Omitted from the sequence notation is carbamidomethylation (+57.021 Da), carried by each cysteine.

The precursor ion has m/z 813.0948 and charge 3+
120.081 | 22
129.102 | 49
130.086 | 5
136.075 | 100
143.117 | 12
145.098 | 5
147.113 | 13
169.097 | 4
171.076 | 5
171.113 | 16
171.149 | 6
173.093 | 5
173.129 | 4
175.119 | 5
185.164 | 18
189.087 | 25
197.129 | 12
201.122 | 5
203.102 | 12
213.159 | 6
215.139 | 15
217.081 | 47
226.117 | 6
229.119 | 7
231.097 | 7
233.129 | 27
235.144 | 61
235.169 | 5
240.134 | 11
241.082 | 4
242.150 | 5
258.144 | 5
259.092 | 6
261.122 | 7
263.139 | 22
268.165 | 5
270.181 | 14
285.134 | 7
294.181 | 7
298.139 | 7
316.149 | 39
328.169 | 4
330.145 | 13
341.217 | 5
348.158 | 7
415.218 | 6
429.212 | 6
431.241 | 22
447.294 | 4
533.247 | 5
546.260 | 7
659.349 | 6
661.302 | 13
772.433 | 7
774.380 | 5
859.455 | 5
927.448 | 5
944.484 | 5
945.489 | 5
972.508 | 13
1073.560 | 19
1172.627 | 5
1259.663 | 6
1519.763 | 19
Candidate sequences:
1. YVSEVVIGAPYSVTAELLDHFK [almost certain, 99%]
PTMs: none | Elemental formula: C114H173N25O34 | Monoisotopic mass: 2436.2577 Da | Precursor error: +2.0 ppm | Bonds covered: 12 of 21 | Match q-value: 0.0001
Interpreted peaks: {"F immonium": 120.081, "y1-18": 129.102, "y1-17": 130.086, "Y immonium": 136.075, "y1": 147.113, "internal GAP": 226.117, "a2": 235.144, "internal IGA": 242.150, "b2": 263.139, "internal VIG": 270.181, "y2": 294.181, "internal VSE-18": 298.139, "internal VSE": 316.149, "internal VIGA": 341.217, "internal VSEV": 415.218, "y3": 431.241, "y4": 546.260, "y5": 659.349, "y6": 772.433, "y8": 972.508, "y9": 1073.560, "y10": 1172.627, "y11": 1259.663, "y13": 1519.763}

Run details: Sample organism: Felis catus. The sample: material: brain tissue; health: healthy. Digestion of the proteins employed trypsin. Spectra were recorded on Q Exactive HF using HCD fragmentation.